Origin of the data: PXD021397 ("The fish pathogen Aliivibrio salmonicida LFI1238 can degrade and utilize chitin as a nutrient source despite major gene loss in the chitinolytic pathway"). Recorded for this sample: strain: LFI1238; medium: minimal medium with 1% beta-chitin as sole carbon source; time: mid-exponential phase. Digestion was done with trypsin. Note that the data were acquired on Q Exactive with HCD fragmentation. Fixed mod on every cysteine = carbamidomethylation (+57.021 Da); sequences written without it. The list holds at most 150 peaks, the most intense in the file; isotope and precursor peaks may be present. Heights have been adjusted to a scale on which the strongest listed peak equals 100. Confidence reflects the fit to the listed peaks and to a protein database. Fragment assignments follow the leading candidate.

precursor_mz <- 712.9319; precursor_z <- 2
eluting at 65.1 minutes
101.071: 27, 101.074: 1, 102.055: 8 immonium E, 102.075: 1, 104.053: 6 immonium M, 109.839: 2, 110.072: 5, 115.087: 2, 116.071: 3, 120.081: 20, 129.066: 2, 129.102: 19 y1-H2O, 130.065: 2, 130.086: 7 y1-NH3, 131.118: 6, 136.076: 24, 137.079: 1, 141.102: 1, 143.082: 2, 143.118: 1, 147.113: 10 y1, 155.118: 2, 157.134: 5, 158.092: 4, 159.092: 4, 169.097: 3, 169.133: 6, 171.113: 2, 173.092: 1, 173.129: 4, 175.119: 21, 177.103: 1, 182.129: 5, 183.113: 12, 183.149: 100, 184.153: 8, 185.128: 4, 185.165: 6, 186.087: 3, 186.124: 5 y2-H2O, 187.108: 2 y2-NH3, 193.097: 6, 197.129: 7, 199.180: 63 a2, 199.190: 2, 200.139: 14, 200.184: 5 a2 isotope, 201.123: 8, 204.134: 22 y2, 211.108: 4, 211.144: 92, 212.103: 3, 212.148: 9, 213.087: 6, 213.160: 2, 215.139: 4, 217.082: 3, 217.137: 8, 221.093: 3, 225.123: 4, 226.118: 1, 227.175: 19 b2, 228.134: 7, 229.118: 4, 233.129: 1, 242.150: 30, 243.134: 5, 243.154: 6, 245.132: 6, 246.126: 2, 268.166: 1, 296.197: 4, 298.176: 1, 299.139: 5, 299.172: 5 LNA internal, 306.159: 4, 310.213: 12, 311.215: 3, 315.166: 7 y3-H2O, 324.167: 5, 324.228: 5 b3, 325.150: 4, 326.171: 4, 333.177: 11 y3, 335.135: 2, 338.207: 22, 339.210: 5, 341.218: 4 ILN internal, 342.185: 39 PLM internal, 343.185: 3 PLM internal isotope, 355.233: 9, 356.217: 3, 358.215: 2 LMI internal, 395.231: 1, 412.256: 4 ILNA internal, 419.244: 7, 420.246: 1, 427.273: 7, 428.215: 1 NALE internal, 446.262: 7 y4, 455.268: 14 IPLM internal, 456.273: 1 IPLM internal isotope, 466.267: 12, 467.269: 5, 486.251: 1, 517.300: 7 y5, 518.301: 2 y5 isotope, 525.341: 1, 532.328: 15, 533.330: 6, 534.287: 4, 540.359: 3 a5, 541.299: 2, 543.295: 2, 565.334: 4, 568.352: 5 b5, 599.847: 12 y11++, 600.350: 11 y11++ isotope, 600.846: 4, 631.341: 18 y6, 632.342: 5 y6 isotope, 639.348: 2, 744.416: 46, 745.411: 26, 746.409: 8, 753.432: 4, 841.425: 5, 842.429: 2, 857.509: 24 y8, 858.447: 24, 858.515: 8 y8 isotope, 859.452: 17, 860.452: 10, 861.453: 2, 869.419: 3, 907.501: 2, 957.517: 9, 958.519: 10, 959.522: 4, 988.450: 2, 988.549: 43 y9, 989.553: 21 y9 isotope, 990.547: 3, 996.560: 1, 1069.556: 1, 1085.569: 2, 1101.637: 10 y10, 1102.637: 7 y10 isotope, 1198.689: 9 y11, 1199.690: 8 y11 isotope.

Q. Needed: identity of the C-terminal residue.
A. It is lysine (K).

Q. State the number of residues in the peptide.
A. Its length is 13 residues.

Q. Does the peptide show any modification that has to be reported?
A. No, nothing to report.

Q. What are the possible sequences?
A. LIPLMILNALEGK (very strong, 99%)